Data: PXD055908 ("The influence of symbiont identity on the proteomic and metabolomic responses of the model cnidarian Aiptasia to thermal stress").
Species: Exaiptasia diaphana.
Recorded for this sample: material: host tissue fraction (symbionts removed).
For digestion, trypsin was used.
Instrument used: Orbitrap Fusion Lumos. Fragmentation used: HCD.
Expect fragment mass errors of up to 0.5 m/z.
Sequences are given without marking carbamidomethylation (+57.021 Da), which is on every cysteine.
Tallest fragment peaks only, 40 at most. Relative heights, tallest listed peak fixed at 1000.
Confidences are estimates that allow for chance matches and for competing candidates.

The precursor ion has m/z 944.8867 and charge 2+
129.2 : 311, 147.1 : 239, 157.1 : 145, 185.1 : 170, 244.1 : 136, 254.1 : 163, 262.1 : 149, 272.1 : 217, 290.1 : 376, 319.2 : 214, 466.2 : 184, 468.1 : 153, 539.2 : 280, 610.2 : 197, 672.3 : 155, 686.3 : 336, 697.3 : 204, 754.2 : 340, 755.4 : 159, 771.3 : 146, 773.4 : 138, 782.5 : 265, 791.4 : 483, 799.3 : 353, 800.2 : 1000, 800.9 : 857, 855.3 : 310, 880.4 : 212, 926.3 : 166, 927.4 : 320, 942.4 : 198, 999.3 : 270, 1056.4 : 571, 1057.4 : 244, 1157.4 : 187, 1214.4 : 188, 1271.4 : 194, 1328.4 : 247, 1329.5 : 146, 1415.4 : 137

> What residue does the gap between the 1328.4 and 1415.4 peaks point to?
Here the gap is 87.0, a match for serine (S) with its residue mass of 87.0.

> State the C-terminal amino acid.
K, that is, lysine.

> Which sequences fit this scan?
ECPSSGGGTGGSTGSGSFGDK 99%

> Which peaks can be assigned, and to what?
y_1-H2O at 129.2 | y_1 at 147.1 | y_2-H2O at 244.1 | y_2 at 262.1 | b_2-H2O at 272.1 | b_2 at 290.1 | y_3 at 319.2 | y_4 at 466.2 | y_6 at 610.2 | y_7 at 697.3 | y_8 at 754.2 | y_8 isotope at 755.4 | y_19-H2O++ at 791.4 | y_19++ at 800.2 | y_9 at 855.3 | y_20++ at 880.4 | y_10 at 942.4 | y_11 at 999.3 | y_12 at 1056.4 | y_12 isotope at 1057.4 | y_13 at 1157.4 | y_14 at 1214.4 | y_15 at 1271.4 | y_16 at 1328.4 | y_16 isotope at 1329.5 | y_17 at 1415.4

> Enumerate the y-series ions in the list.
y1, y2, y3, y4, y6, y7, y8, y9, y10, y11, y12, y13, y14, y15, y16, y17, y19 and y20.